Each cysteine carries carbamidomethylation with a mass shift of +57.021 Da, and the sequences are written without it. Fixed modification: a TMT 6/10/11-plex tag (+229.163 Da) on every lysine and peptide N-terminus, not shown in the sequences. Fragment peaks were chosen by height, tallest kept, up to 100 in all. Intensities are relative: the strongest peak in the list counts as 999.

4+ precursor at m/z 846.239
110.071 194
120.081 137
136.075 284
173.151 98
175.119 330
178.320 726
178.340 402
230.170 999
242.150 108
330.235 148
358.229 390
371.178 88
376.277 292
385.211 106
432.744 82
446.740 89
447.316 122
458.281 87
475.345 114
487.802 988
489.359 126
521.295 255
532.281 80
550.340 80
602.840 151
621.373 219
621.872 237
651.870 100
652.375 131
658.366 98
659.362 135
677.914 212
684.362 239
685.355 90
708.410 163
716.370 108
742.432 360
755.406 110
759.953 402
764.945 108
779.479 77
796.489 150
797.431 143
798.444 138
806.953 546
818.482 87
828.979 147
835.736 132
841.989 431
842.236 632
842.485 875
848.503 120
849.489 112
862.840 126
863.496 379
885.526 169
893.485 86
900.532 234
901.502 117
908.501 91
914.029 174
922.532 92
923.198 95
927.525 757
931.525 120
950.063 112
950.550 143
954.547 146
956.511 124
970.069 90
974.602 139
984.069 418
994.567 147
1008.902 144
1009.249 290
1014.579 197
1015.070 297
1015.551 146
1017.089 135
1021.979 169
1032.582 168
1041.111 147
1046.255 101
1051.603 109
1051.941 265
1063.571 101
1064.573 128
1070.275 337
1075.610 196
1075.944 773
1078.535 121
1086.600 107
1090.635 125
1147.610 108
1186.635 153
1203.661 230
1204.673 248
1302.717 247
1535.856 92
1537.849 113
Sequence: QYYLSKIEELQLIVNDKSQNLR - 0.99
Molecular formula: C144[13C]12H256N35[15N]3O44
Calculated mass: 3380.9276 Da
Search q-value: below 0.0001
Measured neutral mass: 3380.927 Da
Residues whose order the peaks leave open: S5-K6, N15-D16, S18-L21
Annotated peaks:
136.075 → imm(Y)
175.119 → y1
230.170 → intact tag
330.235 → a1
358.229 → b1
487.802 → y6++
521.295 → b2
621.373 → b6++
621.872 → b6++ iso1
651.870 → y9++
652.375 → y9++ iso1
677.914 → b7++
684.362 → b3
708.410 → y10++
742.432 → b8++
764.945 → y11++
797.431 → b4
798.444 → b9-NH3++
806.953 → b9++
828.979 → y12++
841.989 → prec-NH3++++
842.236 → prec-NH3++++ iso1
842.485 → prec-NH3++++ iso2
863.496 → b10++
885.526 → y13++
922.532 → b17+++
927.525 → b11++
950.063 → y14++
954.547 → y20+++
974.602 → y6
984.069 → b12++
1008.902 → y21+++
1014.579 → y15++
1186.635 → y8-NH3
1203.661 → y8
1204.673 → b16++
1302.717 → y9

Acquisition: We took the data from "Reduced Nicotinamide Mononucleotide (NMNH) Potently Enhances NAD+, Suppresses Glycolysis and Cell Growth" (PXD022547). The material is from Homo sapiens. The sample: material: cultured cells. Protein cleavage by trypsin. For these measurements the instrument was Orbitrap Fusion Lumos and fragmentation was done by HCD.